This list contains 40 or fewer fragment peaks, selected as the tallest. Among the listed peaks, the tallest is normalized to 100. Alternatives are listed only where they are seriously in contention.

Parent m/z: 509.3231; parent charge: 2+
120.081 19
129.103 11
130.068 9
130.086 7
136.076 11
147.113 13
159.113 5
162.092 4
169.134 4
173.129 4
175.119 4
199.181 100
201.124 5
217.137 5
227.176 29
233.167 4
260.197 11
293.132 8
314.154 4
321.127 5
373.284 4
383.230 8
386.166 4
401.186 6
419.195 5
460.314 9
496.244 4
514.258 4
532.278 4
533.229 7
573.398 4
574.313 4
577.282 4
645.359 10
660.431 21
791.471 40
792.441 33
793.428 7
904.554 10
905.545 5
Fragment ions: 147.11 y1 +K | 260.20 y2 +L | 373.28 y3 +L | 460.31 y4 +S | 573.40 y5 +L | 660.43 y6 +S | 791.47 y7 +M | 904.55 y8 +L | 227.18 b2 +LL | 645.36 b6 | 129.10 y1-H2O | 130.09 y1-NH3 | 199.18 a2 | 173.13 SL-CO internal | 201.12 SL internal | 419.20 MSLS internal
Rank 1: LLMSLSLLK - almost certain, 99%
Mods: none
Precursor mass error: +1.2 ppm
Matched intensity: 62%
Bond coverage: 8 of 8
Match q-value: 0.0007
Residues the ladder does not order: none

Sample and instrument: The sample comes from Bombyx mori. Sample details: material: whole animal; time: egg, freshly laid (white); stage: egg. Proteins were cut into peptides with trypsin. Data were collected with HCD fragmentation on Orbitrap Exploris 480.